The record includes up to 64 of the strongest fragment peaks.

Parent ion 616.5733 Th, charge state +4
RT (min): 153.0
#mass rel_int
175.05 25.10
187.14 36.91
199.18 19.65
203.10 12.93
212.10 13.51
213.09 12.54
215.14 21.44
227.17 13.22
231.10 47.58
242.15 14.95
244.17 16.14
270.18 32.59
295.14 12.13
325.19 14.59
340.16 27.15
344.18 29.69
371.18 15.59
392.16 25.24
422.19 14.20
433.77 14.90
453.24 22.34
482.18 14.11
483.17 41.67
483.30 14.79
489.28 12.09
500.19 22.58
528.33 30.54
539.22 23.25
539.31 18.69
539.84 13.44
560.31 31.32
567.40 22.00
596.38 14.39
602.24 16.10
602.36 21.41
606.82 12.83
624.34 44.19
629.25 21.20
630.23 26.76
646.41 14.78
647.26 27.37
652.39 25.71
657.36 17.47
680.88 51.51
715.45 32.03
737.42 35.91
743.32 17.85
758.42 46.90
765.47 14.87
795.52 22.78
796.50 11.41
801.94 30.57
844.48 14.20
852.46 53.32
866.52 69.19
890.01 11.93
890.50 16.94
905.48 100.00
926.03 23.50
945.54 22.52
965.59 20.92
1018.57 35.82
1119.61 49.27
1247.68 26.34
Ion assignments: 244.17 y2 +PK; 528.33 y4 +QR; 657.36 y5 +E; 758.42 y6 +T; 905.48 y7 +F; 453.24 y7++; 1018.57 y8 +I; 1119.61 y9 +T; 560.31 y9++; 1247.68 y10 +Q; 624.34 y10++; 680.88 y11++ +I; 737.42 y12++ +L; 801.94 y13++ +E; 852.46 y14++ +T; 340.16 b3 +(cam)-QGP; 500.19 b4 +C(cam); 647.26 b5 +F; 482.18 b4-H2O; 483.17 b4-NH3; 629.25 b5-H2O; 630.23 b5-NH3; 743.32 b6-NH3; 187.14 LT-CO internal; 199.18 LI-CO internal; 203.10 TE-CO internal; 213.09 TE-H2O internal; 215.14 LT internal; 227.17 LI internal; 231.10 TE internal; 242.15 IQ internal; 344.18 LTE internal
Peptide matches:
1. (cam)-QGPC(cam)FLTELIQTIFTEQRPK | medium

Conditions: Sample: Nematostella vectensis. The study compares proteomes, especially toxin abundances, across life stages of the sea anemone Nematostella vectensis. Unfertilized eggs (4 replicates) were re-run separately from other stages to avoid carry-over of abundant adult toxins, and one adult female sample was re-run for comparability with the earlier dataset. Digestion protease: trypsin. The peptide ions were fragmented by HCD; the mass spectrometer was Q Exactive.